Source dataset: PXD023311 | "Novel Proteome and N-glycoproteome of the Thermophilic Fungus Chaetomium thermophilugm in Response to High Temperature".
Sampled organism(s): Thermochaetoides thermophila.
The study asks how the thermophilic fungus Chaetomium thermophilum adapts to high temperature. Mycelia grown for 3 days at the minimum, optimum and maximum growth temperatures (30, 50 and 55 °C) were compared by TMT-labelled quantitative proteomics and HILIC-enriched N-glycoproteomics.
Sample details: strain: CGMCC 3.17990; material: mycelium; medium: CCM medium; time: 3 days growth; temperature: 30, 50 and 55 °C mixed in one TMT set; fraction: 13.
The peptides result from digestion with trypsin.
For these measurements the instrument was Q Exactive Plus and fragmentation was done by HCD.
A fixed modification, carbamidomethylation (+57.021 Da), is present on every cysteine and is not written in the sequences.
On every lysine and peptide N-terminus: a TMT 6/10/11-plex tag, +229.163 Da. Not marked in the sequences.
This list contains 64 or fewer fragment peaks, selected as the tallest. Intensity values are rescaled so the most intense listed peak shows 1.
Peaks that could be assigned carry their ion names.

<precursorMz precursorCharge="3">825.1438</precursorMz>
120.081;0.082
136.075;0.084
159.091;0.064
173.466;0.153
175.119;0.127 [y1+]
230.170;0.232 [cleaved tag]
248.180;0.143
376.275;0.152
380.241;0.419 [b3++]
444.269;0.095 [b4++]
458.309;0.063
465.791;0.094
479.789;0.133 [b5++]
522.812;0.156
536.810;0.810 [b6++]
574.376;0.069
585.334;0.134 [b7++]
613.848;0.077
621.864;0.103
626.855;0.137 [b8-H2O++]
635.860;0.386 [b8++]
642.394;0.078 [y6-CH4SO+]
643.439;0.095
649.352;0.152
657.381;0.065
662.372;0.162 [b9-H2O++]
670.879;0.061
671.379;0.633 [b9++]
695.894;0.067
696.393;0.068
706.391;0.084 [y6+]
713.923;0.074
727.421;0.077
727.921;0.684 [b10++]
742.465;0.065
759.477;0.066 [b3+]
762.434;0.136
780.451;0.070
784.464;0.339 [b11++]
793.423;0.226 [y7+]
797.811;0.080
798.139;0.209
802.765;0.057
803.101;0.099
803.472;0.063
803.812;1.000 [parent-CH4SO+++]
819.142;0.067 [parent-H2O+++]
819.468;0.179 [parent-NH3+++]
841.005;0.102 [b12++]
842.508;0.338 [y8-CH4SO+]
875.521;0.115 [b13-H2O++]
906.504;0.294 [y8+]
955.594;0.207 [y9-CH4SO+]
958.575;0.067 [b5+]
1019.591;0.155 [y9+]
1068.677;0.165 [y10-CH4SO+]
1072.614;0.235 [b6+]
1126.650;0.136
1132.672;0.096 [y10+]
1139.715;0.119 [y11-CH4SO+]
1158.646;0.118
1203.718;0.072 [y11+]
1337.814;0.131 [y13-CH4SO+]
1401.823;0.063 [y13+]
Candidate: GKDQANPTALLLSGTM[Oxidation]LLR (99%)
Monoisotopic mass: 2472.4140 Da | Error: -1.8 ppm | Backbone bonds with an ion: 12 of 18 | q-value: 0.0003 | Source protein: Isocitrate dehydrogenase [NAD] subunit 1, mitochondrial (CTHT_0055800, G0SC38) | Protein positions: 325-343 | Neutral mass: 2472.410 Da | Order not fixed by the main ion series: G1-D3, G14-L18